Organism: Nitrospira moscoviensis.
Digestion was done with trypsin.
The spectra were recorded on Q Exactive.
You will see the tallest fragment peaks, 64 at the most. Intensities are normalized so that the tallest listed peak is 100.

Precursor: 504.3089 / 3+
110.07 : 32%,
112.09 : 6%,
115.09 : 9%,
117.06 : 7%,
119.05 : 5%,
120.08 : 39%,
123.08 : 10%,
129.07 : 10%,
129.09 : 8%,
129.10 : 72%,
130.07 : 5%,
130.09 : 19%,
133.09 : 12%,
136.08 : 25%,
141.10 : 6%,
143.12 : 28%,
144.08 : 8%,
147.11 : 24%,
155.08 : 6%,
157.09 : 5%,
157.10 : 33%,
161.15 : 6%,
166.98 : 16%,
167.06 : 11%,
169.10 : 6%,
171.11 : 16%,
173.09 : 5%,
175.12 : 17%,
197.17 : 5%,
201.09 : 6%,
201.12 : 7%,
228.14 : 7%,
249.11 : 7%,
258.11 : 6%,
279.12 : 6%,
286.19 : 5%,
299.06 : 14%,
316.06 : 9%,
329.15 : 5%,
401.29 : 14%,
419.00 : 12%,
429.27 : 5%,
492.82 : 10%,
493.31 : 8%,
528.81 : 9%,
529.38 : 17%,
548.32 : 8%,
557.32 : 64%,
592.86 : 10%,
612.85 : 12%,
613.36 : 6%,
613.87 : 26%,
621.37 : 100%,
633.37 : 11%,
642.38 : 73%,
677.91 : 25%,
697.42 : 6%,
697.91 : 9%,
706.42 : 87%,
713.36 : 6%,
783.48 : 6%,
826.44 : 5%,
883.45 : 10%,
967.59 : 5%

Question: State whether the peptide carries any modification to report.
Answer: Negative.

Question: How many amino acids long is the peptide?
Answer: It has 14 residues.

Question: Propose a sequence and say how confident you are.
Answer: VGIGAEAIRDLLRK (confident)

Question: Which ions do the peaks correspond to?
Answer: 112.09 [immonium R-NH3], 129.07 [int. GA], 129.10 [a_2], 130.09 [y_1-NH3], 143.12 [int. GI-CO], 147.11 [y_1], 157.10 [b_2], 171.11 [int. GI], 173.09 [int. AE-CO], 201.09 [int. AE], 228.14 [int. GIG], 258.11 [int. GAE], 286.19 [y_2-NH3], 329.15 [int. GAEA], 492.82 [y_8++], 529.38 [y_4], 592.86 [y_10++], 612.85 [y_11-NH3++], 621.37 [y_11++], 677.91 [y_12++], 697.42 [y_13-H2O++], 697.91 [y_13-NH3++], 706.42 [y_13++], 783.48 [y_6-NH3]

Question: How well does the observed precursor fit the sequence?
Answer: The calculated m/z equals 504.3070; accordingly, the error equals +3.8 ppm.

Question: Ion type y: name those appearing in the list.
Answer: y1, y4, y8, y10, y11, y12 and y13.

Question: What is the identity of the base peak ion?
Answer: The signal at m/z 621.37 corresponds to y_11++, namely the last 11 residues (GAEAIRDLLRK), charge 2+.

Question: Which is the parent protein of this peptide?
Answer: DNA-directed RNA polymerase subunit beta' (rpoC, A0A0K2G9J9), residues 179 to 192.